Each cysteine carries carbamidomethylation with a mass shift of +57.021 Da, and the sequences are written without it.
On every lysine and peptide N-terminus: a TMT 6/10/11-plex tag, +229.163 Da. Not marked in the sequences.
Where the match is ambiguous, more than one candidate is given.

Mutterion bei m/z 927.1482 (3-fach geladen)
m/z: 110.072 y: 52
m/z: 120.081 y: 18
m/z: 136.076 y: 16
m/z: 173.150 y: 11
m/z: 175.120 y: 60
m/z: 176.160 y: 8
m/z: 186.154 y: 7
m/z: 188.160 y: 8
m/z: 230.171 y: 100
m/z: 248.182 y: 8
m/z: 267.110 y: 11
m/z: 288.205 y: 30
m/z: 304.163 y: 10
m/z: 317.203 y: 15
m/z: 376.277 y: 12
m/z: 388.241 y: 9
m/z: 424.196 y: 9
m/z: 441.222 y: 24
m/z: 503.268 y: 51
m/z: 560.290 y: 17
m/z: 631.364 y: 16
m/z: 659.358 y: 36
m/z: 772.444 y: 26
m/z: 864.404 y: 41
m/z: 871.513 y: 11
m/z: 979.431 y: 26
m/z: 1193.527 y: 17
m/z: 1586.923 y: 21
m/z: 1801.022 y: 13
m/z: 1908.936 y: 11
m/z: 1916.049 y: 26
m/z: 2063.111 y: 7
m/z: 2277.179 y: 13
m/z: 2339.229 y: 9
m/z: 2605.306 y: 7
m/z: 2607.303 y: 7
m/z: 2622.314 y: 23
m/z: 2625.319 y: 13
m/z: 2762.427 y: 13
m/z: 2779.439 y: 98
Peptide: SADGVIVSGVKDVDDFFEHER
Estimated confidence: secure, 99%
Also possible: n/a
Mods: only the fixed ones
Chemical formula: C117[13C]8H193N29[15N]2O40
Calculated mass: 2778.4230 Da
Error: -0.1 ppm
Intensity explained: 83%
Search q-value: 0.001
Protein match: Sorting nexin-6 (SNX6, Q9UNH7)
Position in protein: 194-214
Organism: Homo sapiens
Residues whose order the peaks leave open: S8-D12, V13-D14, F17-E18
Peak identities:
imm H	110.072
imm F	120.081
y(1)	175.120
whole tag	230.171
EH internal	267.110
y(2)	304.163
b(1)	317.203
b(2)	388.241
y(3)-17	424.196
y(3)	441.222
b(3)	503.268
b(4)	560.290
a(5)	631.364
b(5)	659.358
b(6)	772.444
y(6)	864.404
b(7)	871.513
y(7)	979.431
y(9)	1193.527
b(12)	1586.923
b(14)	1801.022
y(14)	1908.936
b(15)	1916.049
b(16)	2063.111
y(18)	2277.179
b(18)	2339.229
b(20)	2605.306
p	2779.439

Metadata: This sample is of Homo sapiens origin. Enzyme used for proteolysis: trypsin. Instrument: Q Exactive HF-X. Fragments with a clear isotope pattern were recalculated as singly charged ions.